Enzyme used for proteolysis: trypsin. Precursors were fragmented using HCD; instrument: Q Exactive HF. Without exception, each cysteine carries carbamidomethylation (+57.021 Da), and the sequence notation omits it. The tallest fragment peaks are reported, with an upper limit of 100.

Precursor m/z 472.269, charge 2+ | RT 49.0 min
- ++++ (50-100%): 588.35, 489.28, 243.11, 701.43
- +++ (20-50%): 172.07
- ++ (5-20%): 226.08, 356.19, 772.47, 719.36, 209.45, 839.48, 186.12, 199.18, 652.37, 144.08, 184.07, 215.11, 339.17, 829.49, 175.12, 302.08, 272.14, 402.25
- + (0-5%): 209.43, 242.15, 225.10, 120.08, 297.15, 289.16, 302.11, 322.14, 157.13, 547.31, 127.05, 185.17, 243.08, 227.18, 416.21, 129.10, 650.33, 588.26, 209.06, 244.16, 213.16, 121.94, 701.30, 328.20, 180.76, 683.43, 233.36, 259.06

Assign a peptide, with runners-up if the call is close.
NGALVSINR
Certainty: firm, 99%

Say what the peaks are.
144.08 → a2
172.07 → b2
175.12 → y1
185.17 → LV-CO internal
213.16 → LV internal
215.11 → a3
225.10 → b3-H2O
226.08 → b3-NH3
242.15 → GAL internal
243.11 → b3
272.14 → y2-NH3
289.16 → y2
328.20 → a4
339.17 → b4-NH3
356.19 → b4
402.25 → y3
489.28 → y4
588.35 → y5
683.43 → y6-H2O
701.43 → y6
772.47 → y7
829.49 → y8

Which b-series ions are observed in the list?
b2, b3 and b4.

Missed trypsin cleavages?
Zero missed sites.

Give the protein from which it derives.
Large ribosomal subunit assembly factor BipA (bipA, A0A3Q8D0L2, Liquorilactobacillus nagelii), residues 489 to 497; it is shared, with other genes numbering 1.